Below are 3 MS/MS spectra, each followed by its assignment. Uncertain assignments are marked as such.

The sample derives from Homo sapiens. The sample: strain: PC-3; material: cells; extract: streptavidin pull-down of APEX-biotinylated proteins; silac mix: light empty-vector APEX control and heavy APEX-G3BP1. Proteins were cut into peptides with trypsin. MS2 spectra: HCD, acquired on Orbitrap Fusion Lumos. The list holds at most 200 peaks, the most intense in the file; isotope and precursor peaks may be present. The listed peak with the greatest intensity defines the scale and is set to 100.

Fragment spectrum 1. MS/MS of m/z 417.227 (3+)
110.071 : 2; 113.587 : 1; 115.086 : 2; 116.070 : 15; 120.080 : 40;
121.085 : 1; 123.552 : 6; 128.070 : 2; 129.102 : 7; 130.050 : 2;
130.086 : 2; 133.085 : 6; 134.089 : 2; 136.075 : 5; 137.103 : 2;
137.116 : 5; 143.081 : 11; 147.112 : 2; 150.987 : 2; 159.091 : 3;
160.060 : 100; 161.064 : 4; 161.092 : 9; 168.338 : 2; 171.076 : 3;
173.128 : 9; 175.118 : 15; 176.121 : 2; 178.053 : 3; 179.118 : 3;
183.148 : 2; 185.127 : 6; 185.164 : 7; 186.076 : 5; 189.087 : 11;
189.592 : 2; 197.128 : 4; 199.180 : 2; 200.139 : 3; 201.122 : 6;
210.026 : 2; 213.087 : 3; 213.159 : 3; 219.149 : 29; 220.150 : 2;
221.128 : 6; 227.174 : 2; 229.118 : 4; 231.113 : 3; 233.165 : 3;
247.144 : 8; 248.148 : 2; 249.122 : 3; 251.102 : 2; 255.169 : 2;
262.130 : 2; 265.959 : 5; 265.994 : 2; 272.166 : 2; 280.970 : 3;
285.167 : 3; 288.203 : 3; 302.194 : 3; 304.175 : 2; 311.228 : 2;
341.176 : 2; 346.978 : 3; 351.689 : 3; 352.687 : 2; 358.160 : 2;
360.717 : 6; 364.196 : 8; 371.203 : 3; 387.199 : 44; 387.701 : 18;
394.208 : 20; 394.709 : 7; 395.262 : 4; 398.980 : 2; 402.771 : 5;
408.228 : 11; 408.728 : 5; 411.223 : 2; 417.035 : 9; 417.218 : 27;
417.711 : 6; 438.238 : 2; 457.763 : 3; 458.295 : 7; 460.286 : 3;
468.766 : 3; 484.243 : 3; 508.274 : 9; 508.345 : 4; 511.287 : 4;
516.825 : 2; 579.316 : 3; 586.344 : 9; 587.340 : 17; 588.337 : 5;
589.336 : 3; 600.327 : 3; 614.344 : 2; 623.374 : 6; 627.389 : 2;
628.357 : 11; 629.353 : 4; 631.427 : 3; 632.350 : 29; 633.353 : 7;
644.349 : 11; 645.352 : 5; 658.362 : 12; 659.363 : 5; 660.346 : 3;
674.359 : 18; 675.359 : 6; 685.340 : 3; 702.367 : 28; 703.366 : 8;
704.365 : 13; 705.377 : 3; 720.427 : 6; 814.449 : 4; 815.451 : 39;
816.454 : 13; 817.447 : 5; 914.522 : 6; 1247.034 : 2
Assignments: 120.08 is imm F; 815.45 is y7; 702.37 is y6; 816.45 is y7+i; 408.23 is y7²⁺; 189.09 is b2; 161.09 is a2; 703.37 is y6+i; 129.10 is y1-H2O; 914.52 is y8; 201.12 is y2-NH3; 408.73 is y7²⁺+i; 351.69 is y6²⁺; 200.14 is y2-H2O; 457.76 is y8²⁺; 171.08 is b2-H2O; 685.34 is y6-NH3; 147.11 is y1; 130.09 is y1-NH3; 411.22 is precursor-H2O³⁺; 121.09 is imm F+i
Suggested sequence: TSFVLP[Oxidation]LEEAK (low)

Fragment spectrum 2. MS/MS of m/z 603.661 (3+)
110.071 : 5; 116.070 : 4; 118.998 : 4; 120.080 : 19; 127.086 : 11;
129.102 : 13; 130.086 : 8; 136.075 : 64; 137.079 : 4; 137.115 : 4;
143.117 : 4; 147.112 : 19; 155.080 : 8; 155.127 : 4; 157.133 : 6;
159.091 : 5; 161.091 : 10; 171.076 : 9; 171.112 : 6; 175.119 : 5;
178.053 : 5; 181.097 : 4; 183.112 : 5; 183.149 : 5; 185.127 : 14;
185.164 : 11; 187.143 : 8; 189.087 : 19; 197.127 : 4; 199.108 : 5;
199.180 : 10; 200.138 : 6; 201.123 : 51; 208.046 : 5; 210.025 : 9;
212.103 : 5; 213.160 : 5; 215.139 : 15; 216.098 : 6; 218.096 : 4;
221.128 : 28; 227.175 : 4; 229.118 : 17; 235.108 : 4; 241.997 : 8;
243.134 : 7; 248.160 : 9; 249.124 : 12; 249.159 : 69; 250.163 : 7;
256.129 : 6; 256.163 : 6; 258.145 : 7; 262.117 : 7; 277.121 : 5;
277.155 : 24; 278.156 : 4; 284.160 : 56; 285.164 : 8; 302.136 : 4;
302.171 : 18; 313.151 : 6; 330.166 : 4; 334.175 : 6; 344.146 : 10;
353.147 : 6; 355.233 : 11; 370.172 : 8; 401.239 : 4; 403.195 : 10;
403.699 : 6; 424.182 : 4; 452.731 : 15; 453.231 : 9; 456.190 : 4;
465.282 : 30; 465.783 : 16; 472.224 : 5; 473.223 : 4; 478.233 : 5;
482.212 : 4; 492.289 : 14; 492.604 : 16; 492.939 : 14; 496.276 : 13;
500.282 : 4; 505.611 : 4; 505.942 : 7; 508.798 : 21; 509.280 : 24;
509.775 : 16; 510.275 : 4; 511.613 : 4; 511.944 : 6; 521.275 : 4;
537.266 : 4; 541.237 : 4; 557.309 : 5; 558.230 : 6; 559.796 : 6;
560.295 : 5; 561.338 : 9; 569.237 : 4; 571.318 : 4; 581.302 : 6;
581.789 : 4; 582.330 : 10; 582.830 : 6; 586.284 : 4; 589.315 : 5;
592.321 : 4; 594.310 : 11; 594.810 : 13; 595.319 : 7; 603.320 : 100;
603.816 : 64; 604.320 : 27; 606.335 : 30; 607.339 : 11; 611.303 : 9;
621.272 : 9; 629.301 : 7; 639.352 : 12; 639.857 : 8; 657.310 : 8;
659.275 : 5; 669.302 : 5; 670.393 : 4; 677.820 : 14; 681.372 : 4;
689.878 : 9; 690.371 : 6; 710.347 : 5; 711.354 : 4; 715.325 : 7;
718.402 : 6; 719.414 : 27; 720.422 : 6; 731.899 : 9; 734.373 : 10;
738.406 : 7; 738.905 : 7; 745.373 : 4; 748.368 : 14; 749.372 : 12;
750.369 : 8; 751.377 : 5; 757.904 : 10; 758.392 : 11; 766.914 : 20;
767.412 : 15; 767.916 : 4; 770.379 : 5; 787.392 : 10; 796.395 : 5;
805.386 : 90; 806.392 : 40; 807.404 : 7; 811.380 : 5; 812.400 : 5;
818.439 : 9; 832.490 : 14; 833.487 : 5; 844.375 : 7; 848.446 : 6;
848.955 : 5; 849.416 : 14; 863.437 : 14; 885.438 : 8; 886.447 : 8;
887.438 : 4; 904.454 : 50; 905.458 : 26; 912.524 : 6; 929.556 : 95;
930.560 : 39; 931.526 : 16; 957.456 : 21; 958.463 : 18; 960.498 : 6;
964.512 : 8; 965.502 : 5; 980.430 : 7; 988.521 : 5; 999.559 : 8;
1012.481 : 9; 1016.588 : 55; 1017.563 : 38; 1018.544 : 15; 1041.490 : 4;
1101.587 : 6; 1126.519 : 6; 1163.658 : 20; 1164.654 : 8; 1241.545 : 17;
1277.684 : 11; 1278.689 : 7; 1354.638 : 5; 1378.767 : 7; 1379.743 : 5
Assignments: 929.56 is y8; 249.16 is a2; 136.08 is imm Y; 1016.59 is y9; 930.56 is y8+i; 465.28 is y8²⁺; 606.34 is y5; 719.41 is y6; 277.16 is b2; 508.80 is y9²⁺; 1163.66 is y10; 766.91 is y14²⁺; 120.08 is imm F; 492.60 is y13³⁺; 465.78 is y8²⁺+i; 767.41 is y14²⁺+i; 492.94 is y13³⁺+i; 492.29 is y4; 185.13 is y1; 639.35 is y11²⁺; 607.34 is y5+i; 355.23 is y3; 582.33 is y10²⁺; 757.90 is y14-H2O²⁺; 689.88 is y12²⁺; 1164.65 is y10+i; 370.17 is int. GPTN; 639.86 is y11²⁺+i; 999.56 is y9-NH3; 738.41 is y13²⁺; 250.16 is a2+i; 738.91 is y13²⁺+i; 848.45 is y15²⁺; 256.13 is int. GPT; 720.42 is y6+i; 912.52 is y8-NH3; 582.83 is y10²⁺+i; 511.94 is y14³⁺+i; 334.18 is b3; 313.15 is int. PTN; 256.16 is y2; 848.96 is y15²⁺+i; 589.32 is y5-NH3; 110.07 is imm H; 137.08 is imm Y+i; 500.28 is y9-NH3²⁺; 681.37 is y12-NH3²⁺; 511.61 is y14³⁺; 278.16 is b2+i; 767.92 is y14²⁺+2i
Suggested sequence: LYGPTNFSPIINHVAR[Label:13C(6)15N(4)] (very high)

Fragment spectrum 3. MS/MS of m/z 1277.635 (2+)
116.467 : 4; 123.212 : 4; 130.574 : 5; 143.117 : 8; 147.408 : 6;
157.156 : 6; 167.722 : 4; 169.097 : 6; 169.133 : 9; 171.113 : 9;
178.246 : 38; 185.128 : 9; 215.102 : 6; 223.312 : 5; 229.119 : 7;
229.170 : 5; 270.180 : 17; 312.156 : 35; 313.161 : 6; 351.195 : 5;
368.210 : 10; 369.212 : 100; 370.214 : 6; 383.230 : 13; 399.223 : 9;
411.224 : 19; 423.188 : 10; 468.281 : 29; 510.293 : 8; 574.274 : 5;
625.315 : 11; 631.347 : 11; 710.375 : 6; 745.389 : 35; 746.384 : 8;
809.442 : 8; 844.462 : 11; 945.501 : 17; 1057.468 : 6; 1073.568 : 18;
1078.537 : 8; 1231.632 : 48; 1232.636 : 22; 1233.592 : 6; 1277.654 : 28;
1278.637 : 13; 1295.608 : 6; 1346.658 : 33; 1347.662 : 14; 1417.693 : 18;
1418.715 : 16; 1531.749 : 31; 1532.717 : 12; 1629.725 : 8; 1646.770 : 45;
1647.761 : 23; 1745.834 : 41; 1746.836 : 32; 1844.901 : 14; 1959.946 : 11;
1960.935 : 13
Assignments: 369.21 is y3; 1231.63 is y11; 1646.77 is y15; 1745.83 is y16; 745.39 is y6; 312.16 is int. PVD; 1346.66 is y12; 1746.84 is y16+i; 1531.75 is y14; 468.28 is y4; 1647.76 is y15+i; 1232.64 is y11+i; 411.22 is int. PVDV; 1073.57 is y9; 1417.69 is y13; 945.50 is y8; 270.18 is b3; 1844.90 is y17; 1347.66 is y12+i; 1960.94 is y18+i; 631.35 is y5; 1959.95 is y18; 844.46 is y7; 171.11 is b2; 399.22 is b4; 185.13 is y1; 143.12 is a2; 510.29 is int. PVDVV; 1629.73 is y15-NH3; 809.44 is b8; 1078.54 is y20²⁺; 229.12 is int. VE; 710.38 is b7; 370.21 is y3+i; 215.10 is int. VD; 313.16 is int. PVD+i; 351.20 is y3-H2O
Suggested sequence: GLVEPVDVVDNADGTQTVNYVPSR[Label:13C(6)15N(4)] (very high)